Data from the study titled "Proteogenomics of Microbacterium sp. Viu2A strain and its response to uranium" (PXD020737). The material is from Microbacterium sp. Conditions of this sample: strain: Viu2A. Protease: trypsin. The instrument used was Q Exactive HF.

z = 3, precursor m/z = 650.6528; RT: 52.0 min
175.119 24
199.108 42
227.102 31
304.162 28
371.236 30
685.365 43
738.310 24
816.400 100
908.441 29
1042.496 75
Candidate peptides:
1. KYTPSPYAPEMGQEPVR (90%)
Modified residues: none
Chemical formula: C87H132N22O27S
Explained intensity: 88%
Bonds covered: 5 of 16
Labelled peaks: y7 (816.400) | y9 (1042.496) | y6 (685.365) | internal TP (199.108) | internal PE (227.102) | y3 (371.236) | b8 (908.441) | y1 (175.119)